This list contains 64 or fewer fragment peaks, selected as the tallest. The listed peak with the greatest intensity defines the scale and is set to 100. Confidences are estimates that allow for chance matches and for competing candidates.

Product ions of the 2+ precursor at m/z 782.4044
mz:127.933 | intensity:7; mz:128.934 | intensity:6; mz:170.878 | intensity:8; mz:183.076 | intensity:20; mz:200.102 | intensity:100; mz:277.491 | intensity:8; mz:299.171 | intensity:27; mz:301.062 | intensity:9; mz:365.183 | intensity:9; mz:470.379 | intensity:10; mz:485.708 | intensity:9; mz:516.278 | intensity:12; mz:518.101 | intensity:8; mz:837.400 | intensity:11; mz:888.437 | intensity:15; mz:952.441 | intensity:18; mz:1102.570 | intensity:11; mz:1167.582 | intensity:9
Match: AQVVTLDSAVTNM(ox)AK
Certainty: 90%
Next best: none in contention
Modifications: oxidation on M13
Elemental formula: C65H114N18O24S
Calculated monoisotopic mass: 1562.7974 Da
Mass error: -2.0 ppm
Explained intensity: 71%
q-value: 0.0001
Protein: Putative NADH-quinone oxidoreductase, subunit G (NITMOv2_0163, A0A0K2G6N0)
Species: Nitrospira moscoviensis
Order taken from the database: A1-Q2, V4-L6, D7-N12, M13-K15
Assignments: 200.102 is b2 | 299.171 is b3 | 183.076 is b2-NH3 | 952.441 is y9 | 888.437 is y9-CH4SO | 516.278 is y5-CH4SO | 1102.570 is y11-CH4SO | 365.183 is y3

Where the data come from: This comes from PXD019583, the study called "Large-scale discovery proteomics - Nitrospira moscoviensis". The specimen is from Nitrospira moscoviensis. Protease for the digest: trypsin. Instrument of acquisition: Q Exactive.